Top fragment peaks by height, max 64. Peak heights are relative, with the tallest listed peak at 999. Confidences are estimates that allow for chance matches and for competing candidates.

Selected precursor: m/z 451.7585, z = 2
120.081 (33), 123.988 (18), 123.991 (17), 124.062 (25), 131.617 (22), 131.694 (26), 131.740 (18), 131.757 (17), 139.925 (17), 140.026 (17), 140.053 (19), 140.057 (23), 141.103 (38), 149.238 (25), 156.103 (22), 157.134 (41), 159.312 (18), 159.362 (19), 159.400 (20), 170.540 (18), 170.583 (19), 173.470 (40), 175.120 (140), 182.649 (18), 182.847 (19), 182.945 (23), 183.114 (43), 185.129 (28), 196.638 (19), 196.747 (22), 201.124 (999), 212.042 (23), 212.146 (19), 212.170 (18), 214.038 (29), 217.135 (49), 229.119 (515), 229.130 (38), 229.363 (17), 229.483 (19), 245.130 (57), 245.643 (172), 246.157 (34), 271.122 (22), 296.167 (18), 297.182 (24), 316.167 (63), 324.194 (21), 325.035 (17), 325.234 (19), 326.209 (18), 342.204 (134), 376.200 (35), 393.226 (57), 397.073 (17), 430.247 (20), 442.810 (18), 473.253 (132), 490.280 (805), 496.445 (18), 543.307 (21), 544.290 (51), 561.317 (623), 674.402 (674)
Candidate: DLLAPFAR, 99%
Modifications: none
Monoisotopic mass: 901.5022 Da
Mass error: +0.3 ppm
Matched intensity: 84%
Bond coverage: 6 of 7
Neutral mass: 901.502 Da
Peptide ends: one end was not made by the enzyme
Ions assigned: [(201.12, "a2"), (490.28, "y4"), (674.40, "y6"), (561.32, "y5"), (229.12, "b2"), (245.64, "y4²⁺"), (175.12, "y1"), (342.20, "b3"), (473.25, "y4-NH3"), (316.17, "int(APF)"), (393.23, "y3"), (245.13, "int(PF)"), (544.29, "y5-NH3"), (217.14, "int(PF-CO)"), (157.13, "int(LA-CO)"), (229.13, "y2-NH3"), (376.20, "y3-NH3"), (246.16, "y2"), (120.08, "imm F"), (185.13, "int(LA)"), (324.19, "b3-H2O")]

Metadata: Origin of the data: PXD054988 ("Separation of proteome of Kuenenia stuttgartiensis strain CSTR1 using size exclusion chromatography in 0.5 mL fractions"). The biological source of the sample is Candidatus Kuenenia stuttgartensis. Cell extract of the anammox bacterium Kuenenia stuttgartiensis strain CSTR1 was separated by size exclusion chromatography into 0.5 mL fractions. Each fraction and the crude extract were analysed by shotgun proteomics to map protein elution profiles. The sample: run type: fraction series; strain: CSTR1; material: cell extract; extract: size exclusion fraction F18 (0.5 mL); fraction: F18. Proteins were cut into peptides with trypsin. How were the spectra acquired? On Orbitrap Fusion, using HCD.